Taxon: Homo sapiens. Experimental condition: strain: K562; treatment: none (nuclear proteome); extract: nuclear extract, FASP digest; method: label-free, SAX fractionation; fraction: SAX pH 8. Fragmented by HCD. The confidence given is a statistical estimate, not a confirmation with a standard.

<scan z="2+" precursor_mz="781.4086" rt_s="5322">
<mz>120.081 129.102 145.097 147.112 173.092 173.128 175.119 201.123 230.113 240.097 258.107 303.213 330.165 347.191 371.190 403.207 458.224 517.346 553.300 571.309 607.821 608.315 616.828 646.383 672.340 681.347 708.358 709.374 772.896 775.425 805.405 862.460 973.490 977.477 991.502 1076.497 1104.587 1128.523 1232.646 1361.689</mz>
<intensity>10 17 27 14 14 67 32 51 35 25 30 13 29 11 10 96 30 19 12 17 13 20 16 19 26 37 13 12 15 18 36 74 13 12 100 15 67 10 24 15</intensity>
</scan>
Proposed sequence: SLEQLESEETLKR
Certainty: 0.99
Modifications: none | Monoisotopic mass: 1560.7995 Da | Mass error: +2.0 ppm | Protein match: General transcription and DNA repair factor IIH helicase subunit XPD (ERCC2, P18074) | Residues: 740-752 | Protein's organism: Homo sapiens | Stretches of unproven order: S1-L2, T10-L11
Ion assignments: 991.50 y(8), 862.46 y(7), 1104.59 y(9), 173.13 a(2), 201.12 b(2), 681.35 y(11)++, 230.11 EQ-CO internal, 175.12 y(1), 458.22 b(4), 258.11 EQ internal, 330.17 b(3), 672.34 y(11)-H2O++, 240.10 EQ-H2O internal, 1232.65 y(10), 608.32 y(10)-NH3++, 646.38 y(5), 517.35 y(4), 775.43 y(6), 571.31 b(5), 616.83 y(10)++, 772.90 precursor-NH3++, 1361.69 y(11), 303.21 y(2), 973.49 y(8)-H2O, 607.82 y(10)-H2O++, 553.30 b(5)-H2O, 371.19 LEQ internal